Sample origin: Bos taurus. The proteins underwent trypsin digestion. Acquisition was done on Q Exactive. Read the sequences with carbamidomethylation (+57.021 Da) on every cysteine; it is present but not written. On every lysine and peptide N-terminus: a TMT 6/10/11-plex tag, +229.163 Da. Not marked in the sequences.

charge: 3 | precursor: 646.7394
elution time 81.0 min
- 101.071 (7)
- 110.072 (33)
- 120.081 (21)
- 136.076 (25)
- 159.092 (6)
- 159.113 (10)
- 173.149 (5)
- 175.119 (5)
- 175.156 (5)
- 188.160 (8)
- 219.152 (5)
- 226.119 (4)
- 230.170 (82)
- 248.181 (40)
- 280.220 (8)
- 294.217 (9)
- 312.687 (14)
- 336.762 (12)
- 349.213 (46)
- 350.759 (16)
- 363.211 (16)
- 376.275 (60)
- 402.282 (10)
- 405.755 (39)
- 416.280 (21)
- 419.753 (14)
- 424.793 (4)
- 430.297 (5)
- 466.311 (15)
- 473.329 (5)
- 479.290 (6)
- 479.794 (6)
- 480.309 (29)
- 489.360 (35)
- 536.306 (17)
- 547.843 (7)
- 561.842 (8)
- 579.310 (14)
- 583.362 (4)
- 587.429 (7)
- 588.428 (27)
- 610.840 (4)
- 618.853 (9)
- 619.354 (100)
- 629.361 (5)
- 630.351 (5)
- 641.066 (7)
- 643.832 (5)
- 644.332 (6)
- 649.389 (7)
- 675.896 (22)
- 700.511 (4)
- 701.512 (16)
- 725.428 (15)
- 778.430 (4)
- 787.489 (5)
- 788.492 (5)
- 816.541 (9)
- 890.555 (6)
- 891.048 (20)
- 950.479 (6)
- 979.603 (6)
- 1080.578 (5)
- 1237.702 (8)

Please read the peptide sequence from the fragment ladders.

A neutral mass of 1937.196 Da follows from the precursor at m/z 646.7394 with charge 3+.

For the y series, read from the C-terminus and start from water plus a proton (19.018):
y1 376.275: +357.257 = K(+229.16)
y2 489.360: +113.085 = L/I
y3 588.428: +99.068 = V
y4 701.512: +113.084 = L/I
y5 816.541: +115.029 = D
y6 979.603: +163.062 = Y
The whole peptide (MH+) lies 958.60 above the last y ion, matching a gap that this step does not resolve

Series: b; read from: N-terminus; start: a proton (1.007):
b1 587.429: +586.422 = K(+229.16) with the terminal +229.16
b2 700.511: +113.082 = L/I
b ion 1237.702: +537.191 = a gap that this step does not resolve

b 700.511 plus y 979.603 differs from the neutral mass plus two protons by 259.10 = possibly C(+57.02) + V, or M + Q (order not shown)

Together the steps give KL[gap 259.10]YDLVLK, with each open stretch written as its mass. Read L as L or I.

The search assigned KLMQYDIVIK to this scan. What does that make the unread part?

The gap of 259.10 is MQ, calculated 259.099.
Peptide mass: 1937.199 Da (calculated).

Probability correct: 0.99
Fragment matches:
immonium Q	101.07
immonium Y	136.08
whole tag	230.17
b1^2+	294.22
b2^2+	350.76
y1	376.28
b3^2+	416.28
b4^2+	480.31
y2	489.36
b5^2+	561.84
b1	587.43
y3	588.43
b6-NH3^2+	610.84
b6^2+	619.35
precursor-NH3^3+	641.07
b7^2+	675.90
b2	700.51
y4	701.51
b8^2+	725.43
y5	816.54
y6	979.60
b6	1237.70